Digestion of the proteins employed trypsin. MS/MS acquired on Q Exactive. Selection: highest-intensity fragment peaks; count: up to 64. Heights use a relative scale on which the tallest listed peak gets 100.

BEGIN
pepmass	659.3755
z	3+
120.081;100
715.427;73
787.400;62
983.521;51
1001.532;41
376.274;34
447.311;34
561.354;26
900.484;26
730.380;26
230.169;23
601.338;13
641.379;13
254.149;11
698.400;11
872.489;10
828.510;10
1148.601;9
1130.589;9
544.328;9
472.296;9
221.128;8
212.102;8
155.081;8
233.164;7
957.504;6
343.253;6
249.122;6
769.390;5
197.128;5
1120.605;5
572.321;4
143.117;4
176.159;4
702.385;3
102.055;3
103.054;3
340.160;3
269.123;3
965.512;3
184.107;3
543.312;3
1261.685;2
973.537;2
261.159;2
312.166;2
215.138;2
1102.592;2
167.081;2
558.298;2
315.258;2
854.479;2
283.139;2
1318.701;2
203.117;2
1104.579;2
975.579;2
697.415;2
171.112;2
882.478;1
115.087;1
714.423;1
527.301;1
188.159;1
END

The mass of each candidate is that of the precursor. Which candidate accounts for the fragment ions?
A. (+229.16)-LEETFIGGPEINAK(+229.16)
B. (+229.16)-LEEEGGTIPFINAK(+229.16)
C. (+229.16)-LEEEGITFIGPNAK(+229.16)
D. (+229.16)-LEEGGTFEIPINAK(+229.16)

Candidate C: (+229.16)-LEEEGITFIGPNAK(+229.16). Matches among the b and y ions: 7 for A, 8 for B, 16 for C and 6 for D.

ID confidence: 99%
Assignments: 120.081 (immonium F); 715.427 (y5); 787.400 (b5); 983.521 (b7-H2O); 1001.532 (b7); 376.274 (y1); 447.311 (y2); 561.354 (y3); 900.484 (b6); 730.380 (b4); 230.169 (whole tag); 601.338 (b3); 641.379 (y4-NH3); 698.400 (y5-NH3); 872.489 (a6); 828.510 (y6); 1148.601 (b8); 1130.589 (b8-H2O); 544.328 (y3-NH3); 472.296 (b2); 221.128 (internal TF-CO); 212.102 (internal PN); 155.081 (internal GP); 233.164 (internal FI-CO); 343.253 (b1); 249.122 (internal TF); 769.390 (b5-H2O); 197.128 (internal IT-H2O); 1120.605 (a8); 143.117 (internal GI-CO); 702.385 (a4); 102.055 (immonium E); 340.160 (internal GPNA); 269.123 (internal GPN); 184.107 (internal PN-CO); 1261.685 (b9); 973.537 (a7); 261.159 (internal FI); 215.138 (internal IT); 315.258 (a1); 283.139 (internal PNA); 1318.701 (b10); 975.579 (y7); 171.112 (internal GI); 882.478 (b6-H2O)